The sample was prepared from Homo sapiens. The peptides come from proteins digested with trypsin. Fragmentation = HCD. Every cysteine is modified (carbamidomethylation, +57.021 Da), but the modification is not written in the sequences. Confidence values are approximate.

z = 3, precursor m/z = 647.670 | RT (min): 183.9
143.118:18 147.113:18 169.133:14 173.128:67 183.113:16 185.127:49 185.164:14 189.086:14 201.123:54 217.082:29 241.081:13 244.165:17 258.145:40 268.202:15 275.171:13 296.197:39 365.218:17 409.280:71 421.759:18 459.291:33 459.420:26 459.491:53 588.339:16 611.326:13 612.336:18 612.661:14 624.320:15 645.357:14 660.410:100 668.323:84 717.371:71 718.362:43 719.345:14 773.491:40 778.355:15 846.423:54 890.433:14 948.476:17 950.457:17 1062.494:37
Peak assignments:
ion	m/z
y1	147.113
y2	275.171
y4	459.291
y5	588.339
y6	717.371
y7	846.423
y9	1062.494
b5	612.336
y2-NH3	258.145
internal IPPG	365.218
Best candidate: [Acetyl]-M[Oxidation]LVIPPGLSEEEEALQK
Conf.: fairly high, 95%
Mods: acetylation on the N-terminus and oxidation on M1
Elemental formula: C85H141N19O30S
Monoisotopic mass: 1939.9812 Da
Matched intensity: 25%
Cleavages seen: 8 of 16
Protein match: Negative elongation factor E (NELFE, P18615)
Residues: 1-17
Measured neutral mass: 1939.988 Da
Order taken from the database: M1-P5, P6-L8, S9-E10, A14-L15